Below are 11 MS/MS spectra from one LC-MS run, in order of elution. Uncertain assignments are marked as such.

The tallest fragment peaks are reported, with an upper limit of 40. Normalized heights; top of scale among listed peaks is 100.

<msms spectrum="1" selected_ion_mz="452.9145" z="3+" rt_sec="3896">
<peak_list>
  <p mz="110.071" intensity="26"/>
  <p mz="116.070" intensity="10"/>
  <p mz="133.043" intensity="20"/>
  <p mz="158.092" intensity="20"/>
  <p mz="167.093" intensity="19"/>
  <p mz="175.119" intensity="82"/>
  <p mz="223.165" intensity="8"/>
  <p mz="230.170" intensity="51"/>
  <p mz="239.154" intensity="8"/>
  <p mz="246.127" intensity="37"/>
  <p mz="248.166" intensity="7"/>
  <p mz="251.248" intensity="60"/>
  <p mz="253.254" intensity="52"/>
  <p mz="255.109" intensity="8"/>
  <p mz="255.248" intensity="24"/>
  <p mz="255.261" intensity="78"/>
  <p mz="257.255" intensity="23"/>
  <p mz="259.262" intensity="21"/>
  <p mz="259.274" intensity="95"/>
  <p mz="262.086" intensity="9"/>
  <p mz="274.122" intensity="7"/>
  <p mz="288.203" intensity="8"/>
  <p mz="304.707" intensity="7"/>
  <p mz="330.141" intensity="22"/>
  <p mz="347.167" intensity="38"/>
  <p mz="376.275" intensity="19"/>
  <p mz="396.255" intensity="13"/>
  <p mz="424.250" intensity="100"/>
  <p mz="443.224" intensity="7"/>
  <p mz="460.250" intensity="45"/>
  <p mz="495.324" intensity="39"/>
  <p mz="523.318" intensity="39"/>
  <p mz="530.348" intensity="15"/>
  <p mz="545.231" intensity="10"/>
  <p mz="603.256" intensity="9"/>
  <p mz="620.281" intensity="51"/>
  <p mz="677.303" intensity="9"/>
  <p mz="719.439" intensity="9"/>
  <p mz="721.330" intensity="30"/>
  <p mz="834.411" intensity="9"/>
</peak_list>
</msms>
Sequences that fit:
#1 [TMT6plex]-H[Carbamidomethyl]VLTC[Carbamidomethyl]LGDR | strong
Elemental formula: C54[13C]4H98N17[15N]O17S
Precursor mass error: +2.5 ppm
From protein: Sulfhydryl light chain (MGAL_10B060016, A0A8B6FY03)
Interpreted peaks: {"110.071": "immonium H", "133.043": "immonium C(cam)", "158.092": "y1-NH3+", "175.119": "y1+", "230.170": "intact tag", "246.127": "C[Carbamidomethyl]L-CO internal", "262.086": "TC[Carbamidomethyl] internal", "274.122": "C[Carbamidomethyl]L internal", "330.141": "y3-NH3+", "347.167": "y3+", "396.255": "a1+", "424.250": "b1+", "443.224": "y4-NH3+", "460.250": "y4+", "495.324": "a2+", "523.318": "b2+", "603.256": "y5-NH3+", "620.281": "y5+", "719.439": "b4-H2O+", "721.330": "y6+", "834.411": "y7+"}

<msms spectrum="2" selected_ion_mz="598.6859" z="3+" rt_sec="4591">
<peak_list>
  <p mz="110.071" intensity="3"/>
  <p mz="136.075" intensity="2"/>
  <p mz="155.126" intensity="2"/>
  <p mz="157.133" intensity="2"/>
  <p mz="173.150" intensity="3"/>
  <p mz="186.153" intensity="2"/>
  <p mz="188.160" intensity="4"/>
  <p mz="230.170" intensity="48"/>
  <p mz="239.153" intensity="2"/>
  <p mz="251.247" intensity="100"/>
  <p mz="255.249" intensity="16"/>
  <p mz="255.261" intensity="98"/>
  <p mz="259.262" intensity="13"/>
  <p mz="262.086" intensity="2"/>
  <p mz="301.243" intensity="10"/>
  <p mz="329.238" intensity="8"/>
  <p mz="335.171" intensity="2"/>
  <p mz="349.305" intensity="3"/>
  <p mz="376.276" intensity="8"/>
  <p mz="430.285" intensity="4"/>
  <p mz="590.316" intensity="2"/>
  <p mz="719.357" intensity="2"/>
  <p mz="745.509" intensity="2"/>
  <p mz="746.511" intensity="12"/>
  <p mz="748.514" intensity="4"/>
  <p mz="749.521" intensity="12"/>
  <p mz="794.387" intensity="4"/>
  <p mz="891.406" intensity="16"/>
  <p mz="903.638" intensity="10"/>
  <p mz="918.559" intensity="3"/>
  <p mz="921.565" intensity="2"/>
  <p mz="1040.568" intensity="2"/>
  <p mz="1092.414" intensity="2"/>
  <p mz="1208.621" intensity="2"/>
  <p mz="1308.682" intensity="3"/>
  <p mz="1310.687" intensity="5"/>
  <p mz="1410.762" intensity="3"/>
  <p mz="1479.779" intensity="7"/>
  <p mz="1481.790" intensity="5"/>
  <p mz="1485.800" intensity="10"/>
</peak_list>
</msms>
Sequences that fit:
#1 [TMT6plex]-VTC[Carbamidomethyl]EGN[Deamidated]GLK[TMT6plex]K[TMT6plex] | strong
Elemental formula: C69[13C]12H139N16[15N]3O23S
Precursor mass error: +1.8 ppm
From protein: Calponin-homology (CH) domain-containing protein (MGAL_10B092334B, A0A8B6CEG0)
Interpreted peaks: {"230.170": "intact tag", "301.243": "a1+", "329.238": "b1+", "376.276": "y1+", "430.285": "b2+", "590.316": "b3+", "719.357": "b4+", "891.406": "b6+", "903.638": "y4+"}

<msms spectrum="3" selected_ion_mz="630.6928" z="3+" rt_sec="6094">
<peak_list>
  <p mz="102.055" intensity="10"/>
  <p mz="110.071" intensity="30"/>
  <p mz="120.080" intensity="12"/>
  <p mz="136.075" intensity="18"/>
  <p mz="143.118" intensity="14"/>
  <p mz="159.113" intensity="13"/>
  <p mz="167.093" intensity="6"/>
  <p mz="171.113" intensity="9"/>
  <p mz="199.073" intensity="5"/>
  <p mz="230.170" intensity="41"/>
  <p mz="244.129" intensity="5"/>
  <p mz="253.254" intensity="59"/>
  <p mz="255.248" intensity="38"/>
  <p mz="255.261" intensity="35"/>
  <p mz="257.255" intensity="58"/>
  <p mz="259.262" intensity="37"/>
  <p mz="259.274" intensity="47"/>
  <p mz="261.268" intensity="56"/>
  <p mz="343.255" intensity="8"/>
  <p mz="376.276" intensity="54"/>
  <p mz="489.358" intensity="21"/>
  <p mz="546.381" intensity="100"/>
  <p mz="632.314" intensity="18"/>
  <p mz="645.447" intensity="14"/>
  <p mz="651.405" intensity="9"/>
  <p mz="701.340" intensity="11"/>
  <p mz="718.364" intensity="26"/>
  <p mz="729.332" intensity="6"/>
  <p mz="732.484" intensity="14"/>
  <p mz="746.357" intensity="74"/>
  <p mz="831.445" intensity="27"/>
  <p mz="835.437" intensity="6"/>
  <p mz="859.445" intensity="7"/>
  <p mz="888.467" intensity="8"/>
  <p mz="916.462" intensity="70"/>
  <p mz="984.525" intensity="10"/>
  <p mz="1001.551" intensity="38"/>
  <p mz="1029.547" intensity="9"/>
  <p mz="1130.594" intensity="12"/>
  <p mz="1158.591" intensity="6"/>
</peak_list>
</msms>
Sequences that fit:
#1 RPYTNNIGLESVGLK[TMT6plex] | very strong
Elemental formula: C81[13C]4H141N22[15N]O25
Precursor mass error: -0.4 ppm
From protein: Dihydrolipoyl dehydrogenase (MGAL_10B044191, A0A8B6DQH5)
Interpreted peaks: {"102.055": "immonium E", "136.075": "immonium Y", "230.170": "intact tag", "244.129": "SVG internal", "376.276": "y1+", "489.358": "y2+", "546.381": "y3+", "632.314": "b5+", "645.447": "y4+", "718.364": "a6+", "729.332": "b6-NH3+", "732.484": "y5+", "746.357": "b6+", "831.445": "a7+", "859.445": "b7+", "888.467": "a8+", "916.462": "b8+", "1001.551": "a9+", "1029.547": "b9+", "1130.594": "a10+", "1158.591": "b10+"}

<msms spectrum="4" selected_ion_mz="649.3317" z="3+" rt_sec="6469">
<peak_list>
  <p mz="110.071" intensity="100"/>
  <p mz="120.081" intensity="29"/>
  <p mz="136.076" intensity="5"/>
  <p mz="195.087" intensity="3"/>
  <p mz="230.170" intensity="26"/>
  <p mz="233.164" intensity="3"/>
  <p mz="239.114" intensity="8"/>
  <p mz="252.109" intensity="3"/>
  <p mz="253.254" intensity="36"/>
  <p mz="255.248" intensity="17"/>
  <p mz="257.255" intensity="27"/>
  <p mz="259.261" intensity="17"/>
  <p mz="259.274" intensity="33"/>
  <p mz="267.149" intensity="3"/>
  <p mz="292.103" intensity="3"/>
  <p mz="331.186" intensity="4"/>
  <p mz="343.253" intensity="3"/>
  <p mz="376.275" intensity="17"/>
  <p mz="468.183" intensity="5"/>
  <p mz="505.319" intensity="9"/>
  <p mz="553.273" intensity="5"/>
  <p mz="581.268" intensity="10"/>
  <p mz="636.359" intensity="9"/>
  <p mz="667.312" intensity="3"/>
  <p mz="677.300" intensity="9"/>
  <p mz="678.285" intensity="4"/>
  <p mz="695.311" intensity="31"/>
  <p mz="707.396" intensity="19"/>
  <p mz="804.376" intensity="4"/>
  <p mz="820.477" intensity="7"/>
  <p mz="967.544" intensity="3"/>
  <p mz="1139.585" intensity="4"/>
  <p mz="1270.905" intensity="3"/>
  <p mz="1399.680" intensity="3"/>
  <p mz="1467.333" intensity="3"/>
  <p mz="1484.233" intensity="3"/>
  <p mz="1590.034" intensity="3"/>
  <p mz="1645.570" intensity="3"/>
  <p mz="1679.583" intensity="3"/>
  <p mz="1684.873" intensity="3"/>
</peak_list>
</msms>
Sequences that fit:
#1 HTDNINHFFIAMEK[TMT6plex] | very strong
Elemental formula: C85[13C]4H133N22[15N]O24S
Precursor mass error: +0.7 ppm
From protein: Ras GTPase-activating-like protein IQGAP1 (MGAL_10B071058, A0A8B6EJ05)
Interpreted peaks: {"110.071": "immonium H", "120.081": "immonium F", "230.170": "intact tag", "239.114": "b2+", "252.109": "NH internal", "376.275": "y1+", "468.183": "b4+", "505.319": "y2+", "553.273": "a5+", "581.268": "b5+", "636.359": "y3+", "667.312": "a6+", "677.300": "b6-H2O+", "678.285": "b6-NH3+", "695.311": "b6+", "707.396": "y4+", "820.477": "y5+", "967.544": "y6+"}

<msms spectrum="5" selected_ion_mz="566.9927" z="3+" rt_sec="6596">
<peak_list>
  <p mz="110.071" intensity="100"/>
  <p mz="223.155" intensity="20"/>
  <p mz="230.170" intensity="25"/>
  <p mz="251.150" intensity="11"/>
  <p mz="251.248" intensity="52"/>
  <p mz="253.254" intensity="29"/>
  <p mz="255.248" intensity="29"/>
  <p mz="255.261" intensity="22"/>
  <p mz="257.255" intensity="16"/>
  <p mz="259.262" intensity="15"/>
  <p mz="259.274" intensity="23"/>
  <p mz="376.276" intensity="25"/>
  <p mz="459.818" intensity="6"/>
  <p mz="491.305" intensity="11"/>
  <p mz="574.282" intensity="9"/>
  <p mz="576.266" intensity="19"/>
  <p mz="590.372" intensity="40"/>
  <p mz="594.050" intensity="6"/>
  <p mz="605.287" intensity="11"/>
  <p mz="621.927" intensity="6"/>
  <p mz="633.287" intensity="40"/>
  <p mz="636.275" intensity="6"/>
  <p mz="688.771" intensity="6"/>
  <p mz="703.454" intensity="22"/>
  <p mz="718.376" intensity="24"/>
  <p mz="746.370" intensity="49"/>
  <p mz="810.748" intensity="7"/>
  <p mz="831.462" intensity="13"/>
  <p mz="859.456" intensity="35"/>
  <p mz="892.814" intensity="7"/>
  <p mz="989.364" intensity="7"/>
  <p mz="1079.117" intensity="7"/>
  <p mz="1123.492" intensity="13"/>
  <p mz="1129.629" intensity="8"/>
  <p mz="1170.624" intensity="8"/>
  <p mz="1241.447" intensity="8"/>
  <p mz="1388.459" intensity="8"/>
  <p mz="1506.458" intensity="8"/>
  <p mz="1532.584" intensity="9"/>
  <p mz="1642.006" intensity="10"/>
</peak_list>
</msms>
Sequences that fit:
#1 [TMT6plex]-AC[Carbamidomethyl]N[Deamidated]GIIHIVDK[TMT6plex] | very strong
Elemental formula: C69[13C]8H129N17[15N]2O21S
Precursor mass error: +1.3 ppm
From protein: Transforming growth factor-beta-induced protein (MGAL_10B071309, A0A8B6C1U1)
Interpreted peaks: {"110.071": "immonium H", "223.155": "IH-CO internal", "230.170": "intact tag", "251.150": "IH internal", "376.276": "y1+", "491.305": "y2+", "576.266": "b3+", "590.372": "y3+", "633.287": "b4+", "703.454": "y4+", "718.376": "a5+", "746.370": "b5+", "831.462": "a6+", "859.456": "b6+"}

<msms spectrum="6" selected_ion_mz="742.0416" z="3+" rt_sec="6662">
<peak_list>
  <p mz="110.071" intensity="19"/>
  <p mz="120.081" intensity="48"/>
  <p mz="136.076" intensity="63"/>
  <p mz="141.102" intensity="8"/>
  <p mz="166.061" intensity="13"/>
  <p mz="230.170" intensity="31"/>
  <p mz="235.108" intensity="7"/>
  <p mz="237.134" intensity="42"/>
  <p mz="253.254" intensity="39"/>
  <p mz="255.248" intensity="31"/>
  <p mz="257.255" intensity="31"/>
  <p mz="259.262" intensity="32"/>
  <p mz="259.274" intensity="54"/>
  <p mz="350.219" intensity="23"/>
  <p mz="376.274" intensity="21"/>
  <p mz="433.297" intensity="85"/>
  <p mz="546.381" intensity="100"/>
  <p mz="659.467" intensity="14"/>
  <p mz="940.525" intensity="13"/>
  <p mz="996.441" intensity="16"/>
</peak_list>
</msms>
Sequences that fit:
#1 VHLSSNNEDFGSDYIIGK[TMT6plex] | strong
Elemental formula: C95[13C]4H151N24[15N]O33
Precursor mass error: +0.9 ppm
From protein: Integrin alpha 8 (MGAL_10B061262, A0A8B6HS10)
Interpreted peaks: {"110.071": "immonium H", "120.081": "immonium F", "136.076": "immonium Y", "230.170": "intact tag", "237.134": "b2+", "350.219": "b3+", "376.274": "y1+", "433.297": "y2+", "546.381": "y3+", "659.467": "y4+", "996.441": "b9+"}

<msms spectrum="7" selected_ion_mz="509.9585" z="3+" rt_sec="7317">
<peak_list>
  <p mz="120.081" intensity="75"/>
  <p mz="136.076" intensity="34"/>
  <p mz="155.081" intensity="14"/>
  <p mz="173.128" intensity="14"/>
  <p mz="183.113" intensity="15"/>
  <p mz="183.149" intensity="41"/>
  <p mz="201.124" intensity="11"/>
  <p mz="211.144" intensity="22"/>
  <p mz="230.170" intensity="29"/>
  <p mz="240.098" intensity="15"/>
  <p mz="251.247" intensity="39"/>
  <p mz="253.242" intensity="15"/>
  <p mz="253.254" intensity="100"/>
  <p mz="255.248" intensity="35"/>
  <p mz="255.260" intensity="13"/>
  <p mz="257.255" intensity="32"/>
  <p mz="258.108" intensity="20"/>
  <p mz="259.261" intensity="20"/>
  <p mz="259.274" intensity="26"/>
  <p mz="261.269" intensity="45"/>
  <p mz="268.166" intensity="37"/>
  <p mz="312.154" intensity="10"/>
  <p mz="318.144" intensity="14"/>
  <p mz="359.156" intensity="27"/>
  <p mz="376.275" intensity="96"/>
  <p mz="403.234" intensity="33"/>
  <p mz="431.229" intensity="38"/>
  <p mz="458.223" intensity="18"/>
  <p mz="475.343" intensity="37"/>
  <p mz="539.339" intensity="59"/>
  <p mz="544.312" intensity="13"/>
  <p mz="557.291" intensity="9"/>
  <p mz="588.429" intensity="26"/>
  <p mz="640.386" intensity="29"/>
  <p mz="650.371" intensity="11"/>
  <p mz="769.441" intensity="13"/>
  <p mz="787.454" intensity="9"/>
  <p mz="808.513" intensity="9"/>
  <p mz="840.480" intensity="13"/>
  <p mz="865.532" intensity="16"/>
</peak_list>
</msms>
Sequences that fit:
#1 VTEQVLAFTYK[TMT6plex] | very strong
Elemental formula: C69[13C]4H115N14[15N]O20
Precursor mass error: -0.7 ppm
Interpreted peaks: {"120.081": "immonium F", "136.076": "immonium Y", "173.128": "a2+", "183.113": "b2-H2O+", "201.124": "b2+", "230.170": "intact tag", "312.154": "b3-H2O+", "359.156": "TEQ internal", "376.275": "y1+", "458.223": "b4+", "539.339": "y2+", "557.291": "b5+", "640.386": "y3+", "769.441": "y4-H2O+", "787.454": "y4+", "840.480": "y5-H2O+"}

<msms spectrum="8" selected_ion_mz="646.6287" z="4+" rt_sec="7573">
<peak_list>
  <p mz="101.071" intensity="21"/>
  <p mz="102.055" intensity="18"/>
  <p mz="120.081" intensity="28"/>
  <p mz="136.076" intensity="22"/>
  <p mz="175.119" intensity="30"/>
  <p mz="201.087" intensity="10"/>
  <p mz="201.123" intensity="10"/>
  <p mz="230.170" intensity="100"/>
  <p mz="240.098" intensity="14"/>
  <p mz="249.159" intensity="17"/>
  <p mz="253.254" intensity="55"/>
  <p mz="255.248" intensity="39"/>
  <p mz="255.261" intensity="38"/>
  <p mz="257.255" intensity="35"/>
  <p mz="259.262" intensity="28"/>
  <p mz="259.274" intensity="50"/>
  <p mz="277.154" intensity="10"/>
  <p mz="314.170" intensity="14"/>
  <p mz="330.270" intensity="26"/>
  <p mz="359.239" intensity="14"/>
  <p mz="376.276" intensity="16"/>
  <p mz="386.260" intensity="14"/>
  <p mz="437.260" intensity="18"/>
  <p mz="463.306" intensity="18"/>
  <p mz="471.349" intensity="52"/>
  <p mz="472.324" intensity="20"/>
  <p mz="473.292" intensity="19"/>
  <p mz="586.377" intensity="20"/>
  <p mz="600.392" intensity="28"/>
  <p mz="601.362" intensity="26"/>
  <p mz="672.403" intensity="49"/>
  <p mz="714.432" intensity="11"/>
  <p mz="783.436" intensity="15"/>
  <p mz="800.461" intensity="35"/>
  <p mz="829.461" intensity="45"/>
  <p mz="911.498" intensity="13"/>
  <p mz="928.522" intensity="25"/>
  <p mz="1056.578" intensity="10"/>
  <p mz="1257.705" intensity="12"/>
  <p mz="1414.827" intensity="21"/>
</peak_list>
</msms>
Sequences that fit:
#1 K[TMT6plex]LENDIK[TMT6plex]DLQQQAELAIR | very strong
Elemental formula: C107[13C]8H197N29[15N]2O35
Precursor mass error: +2.3 ppm
From protein: Myosin heavy chain (MGAL_10B062845, A0A8B6EPW8)
Interpreted peaks: {"101.071": "immonium Q", "102.055": "immonium E", "175.119": "y1+", "230.170": "intact tag", "314.170": "AEL internal", "330.270": "a1+", "359.239": "y3+", "471.349": "b2+", "472.324": "y4+", "586.377": "DIK[TMT6plex] internal", "600.392": "b3+", "601.362": "y5+", "672.403": "y6+", "714.432": "b4+", "783.436": "y7-NH3+", "800.461": "y7+", "829.461": "b5+", "911.498": "y8-NH3+", "928.522": "y8+", "1056.578": "y9+", "1414.827": "b8+"}

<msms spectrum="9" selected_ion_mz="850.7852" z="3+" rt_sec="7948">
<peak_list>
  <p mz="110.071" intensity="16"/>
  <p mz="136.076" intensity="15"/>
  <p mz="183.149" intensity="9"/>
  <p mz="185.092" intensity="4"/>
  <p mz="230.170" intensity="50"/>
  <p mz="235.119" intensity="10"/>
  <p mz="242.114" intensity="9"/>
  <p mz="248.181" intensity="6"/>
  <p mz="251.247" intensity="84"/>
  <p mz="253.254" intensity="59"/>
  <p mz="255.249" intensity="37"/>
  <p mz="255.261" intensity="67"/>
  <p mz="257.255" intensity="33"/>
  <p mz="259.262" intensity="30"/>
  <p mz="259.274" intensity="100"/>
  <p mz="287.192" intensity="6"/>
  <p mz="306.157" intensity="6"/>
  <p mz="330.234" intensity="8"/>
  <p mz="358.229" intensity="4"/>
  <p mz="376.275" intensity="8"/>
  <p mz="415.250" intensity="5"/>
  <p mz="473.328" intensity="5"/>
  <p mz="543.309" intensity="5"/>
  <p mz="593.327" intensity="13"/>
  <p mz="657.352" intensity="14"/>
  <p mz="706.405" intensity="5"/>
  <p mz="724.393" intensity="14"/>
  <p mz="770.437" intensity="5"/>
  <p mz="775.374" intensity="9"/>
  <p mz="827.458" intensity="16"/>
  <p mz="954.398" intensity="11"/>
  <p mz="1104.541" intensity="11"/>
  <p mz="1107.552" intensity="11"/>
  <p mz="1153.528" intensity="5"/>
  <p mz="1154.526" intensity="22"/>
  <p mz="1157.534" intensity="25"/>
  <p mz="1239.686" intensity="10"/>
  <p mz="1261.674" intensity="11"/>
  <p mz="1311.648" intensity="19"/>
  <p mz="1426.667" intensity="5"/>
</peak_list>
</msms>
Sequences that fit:
#1 [TMT6plex]-GAGQGGLGLAIDGPAETQIGC[Carbamidomethyl]K[TMT6plex] plus a sodium ion in place of a proton (+21.982 Da), site not determined | weak
Interpreted peaks: {"230.170": "intact tag", "287.192": "b1+", "330.234": "a2+", "358.229": "b2+", "376.275": "y1+", "415.250": "b3+", "543.309": "b4+", "593.327": "y3+", "657.352": "b6+", "706.405": "y4+", "770.437": "b7+", "827.458": "b8+", "1261.674": "b12+"}

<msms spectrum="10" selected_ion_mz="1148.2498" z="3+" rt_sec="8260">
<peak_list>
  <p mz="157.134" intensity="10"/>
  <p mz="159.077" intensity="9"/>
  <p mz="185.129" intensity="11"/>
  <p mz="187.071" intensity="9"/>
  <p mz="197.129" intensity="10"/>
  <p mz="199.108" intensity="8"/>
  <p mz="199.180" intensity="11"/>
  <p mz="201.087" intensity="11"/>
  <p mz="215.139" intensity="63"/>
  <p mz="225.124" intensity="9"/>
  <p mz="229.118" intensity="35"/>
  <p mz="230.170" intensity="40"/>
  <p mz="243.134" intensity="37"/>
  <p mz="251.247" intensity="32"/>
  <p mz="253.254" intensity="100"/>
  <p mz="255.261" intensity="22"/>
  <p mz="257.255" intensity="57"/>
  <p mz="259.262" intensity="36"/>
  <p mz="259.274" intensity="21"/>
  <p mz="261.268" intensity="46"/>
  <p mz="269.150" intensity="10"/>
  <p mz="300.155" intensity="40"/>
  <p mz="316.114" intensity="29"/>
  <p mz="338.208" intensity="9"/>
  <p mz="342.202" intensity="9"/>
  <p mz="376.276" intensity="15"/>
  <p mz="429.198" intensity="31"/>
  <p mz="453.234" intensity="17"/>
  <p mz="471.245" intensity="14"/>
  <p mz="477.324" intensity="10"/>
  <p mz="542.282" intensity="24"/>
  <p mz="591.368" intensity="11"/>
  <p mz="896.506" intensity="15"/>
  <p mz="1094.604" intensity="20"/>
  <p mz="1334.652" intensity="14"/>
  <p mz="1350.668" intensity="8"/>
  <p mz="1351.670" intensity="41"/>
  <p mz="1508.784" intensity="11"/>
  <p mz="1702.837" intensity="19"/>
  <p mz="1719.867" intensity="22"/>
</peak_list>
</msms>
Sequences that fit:
#1 ELIDAIAPTQC[Carbamidomethyl]GNLNLPDRPC[Carbamidomethyl]PTGTFNTK[TMT6plex] | strong
Elemental formula: C145[13C]4H241N40[15N]O48S2
Precursor mass error: +1.5 ppm
From protein: Uncharacterized protein (MGAL_10B025067, A0A8B6BE56)
Interpreted peaks: {"215.139": "a2+", "225.124": "b2-H2O+", "230.170": "intact tag", "243.134": "b2+", "300.155": "IDA internal", "338.208": "b3-H2O+", "342.202": "LID internal", "376.276": "y1+", "453.234": "b4-H2O+", "471.245": "b4+", "477.324": "y2+", "542.282": "b5+", "591.368": "y3+", "896.506": "y6+", "1094.604": "y8+", "1334.652": "y10-NH3+", "1350.668": "y22-NH3++", "1702.837": "y13-NH3+", "1719.867": "y13+"}

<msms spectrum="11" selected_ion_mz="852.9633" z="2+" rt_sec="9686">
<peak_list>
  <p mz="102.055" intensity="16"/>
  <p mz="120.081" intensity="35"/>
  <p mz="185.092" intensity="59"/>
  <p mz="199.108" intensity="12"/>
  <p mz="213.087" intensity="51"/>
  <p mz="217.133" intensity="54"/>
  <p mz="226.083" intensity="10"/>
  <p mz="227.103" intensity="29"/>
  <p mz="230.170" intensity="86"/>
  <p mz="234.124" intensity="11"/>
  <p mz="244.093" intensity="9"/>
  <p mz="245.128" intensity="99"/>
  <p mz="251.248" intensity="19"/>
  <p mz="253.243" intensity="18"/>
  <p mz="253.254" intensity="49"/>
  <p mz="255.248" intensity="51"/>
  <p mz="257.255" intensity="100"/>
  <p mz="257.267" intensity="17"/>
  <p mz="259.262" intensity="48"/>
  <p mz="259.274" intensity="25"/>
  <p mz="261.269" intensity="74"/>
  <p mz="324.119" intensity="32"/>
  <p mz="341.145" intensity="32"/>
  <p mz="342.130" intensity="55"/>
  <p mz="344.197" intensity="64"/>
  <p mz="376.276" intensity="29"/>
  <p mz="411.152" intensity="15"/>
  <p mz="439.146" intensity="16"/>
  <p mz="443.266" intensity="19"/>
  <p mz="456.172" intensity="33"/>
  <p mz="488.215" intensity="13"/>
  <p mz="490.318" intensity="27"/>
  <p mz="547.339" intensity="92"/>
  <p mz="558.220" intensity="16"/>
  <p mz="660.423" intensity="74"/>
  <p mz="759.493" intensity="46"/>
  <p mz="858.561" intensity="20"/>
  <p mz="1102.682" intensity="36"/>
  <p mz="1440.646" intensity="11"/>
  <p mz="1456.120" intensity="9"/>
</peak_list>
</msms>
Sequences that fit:
#1 DPENFPFVVIGNK[TMT6plex] | very strong
Elemental formula: C77[13C]4H122N17[15N]O22
Precursor mass error: +2.0 ppm
From protein: Ras-related protein Rab-7A (MGAL_10B050354, A0A8B6GX49)
Interpreted peaks: {"102.055": "immonium E", "120.081": "immonium F", "185.092": "a2+", "213.087": "b2+", "230.170": "intact tag", "324.119": "b3-H2O+", "341.145": "PEN internal", "342.130": "b3+", "344.197": "PFV internal", "376.276": "y1+", "439.146": "b4-NH3+", "443.266": "PFVV internal", "456.172": "b4+", "488.215": "PENF internal", "490.318": "y2+", "547.339": "y3+", "660.423": "y4+", "759.493": "y5+", "858.561": "y6+", "1102.682": "y8+"}

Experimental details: The sample under study is from Mytilus galloprovincialis. Sample details: run type: fraction series; material: hemocytes; tmt mix: 5 control and 5 Vibrio splendidus infected pools; fraction: high pH fraction 5. Digest: trypsin. The mass spectrometer was LTQ Orbitrap Elite.